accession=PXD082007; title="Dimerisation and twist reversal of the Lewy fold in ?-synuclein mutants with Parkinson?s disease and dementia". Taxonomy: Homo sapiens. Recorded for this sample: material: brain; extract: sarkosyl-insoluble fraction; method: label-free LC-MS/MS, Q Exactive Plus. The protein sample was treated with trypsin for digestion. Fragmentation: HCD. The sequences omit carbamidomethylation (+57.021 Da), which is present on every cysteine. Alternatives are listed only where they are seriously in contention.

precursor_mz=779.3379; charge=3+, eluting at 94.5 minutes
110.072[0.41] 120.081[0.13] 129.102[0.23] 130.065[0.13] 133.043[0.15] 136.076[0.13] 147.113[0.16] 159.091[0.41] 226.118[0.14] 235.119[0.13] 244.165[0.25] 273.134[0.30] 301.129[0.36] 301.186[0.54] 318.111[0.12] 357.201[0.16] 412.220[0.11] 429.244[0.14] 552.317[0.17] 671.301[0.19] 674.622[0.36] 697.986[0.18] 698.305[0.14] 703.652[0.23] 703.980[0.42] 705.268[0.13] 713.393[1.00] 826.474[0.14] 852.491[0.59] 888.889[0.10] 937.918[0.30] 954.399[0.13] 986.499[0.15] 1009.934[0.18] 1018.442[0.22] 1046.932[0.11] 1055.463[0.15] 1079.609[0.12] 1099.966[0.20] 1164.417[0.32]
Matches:
1) HYQMSSEADDWCIPSREPK (near certain, 99%)
Mods: only the fixed ones
Elemental formula: C99H146N28O34S2
Calculated mass: 2334.9998 Da
Cleavages seen: 10 of 18
Organism: Homo sapiens
Measured neutral mass: 2334.992 Da
Fragment ions: 147.113 y1 | 244.165 y2 | 713.393 y6 | 357.201 y6^2+ | 826.474 y7 | 986.499 y8 | 888.889 y15^2+ | 954.399 y16^2+ | 1018.442 y17^2+ | 1099.966 y18^2+ | 301.129 b2 | 1164.417 b10 | 1046.932 b17^2+ | 129.102 y1-H2O | 1009.934 y17-NH3^2+ | 273.134 a2 | 110.072 imm(H) | 133.043 imm(C(cam)) | 136.076 imm(Y) | 159.091 imm(W)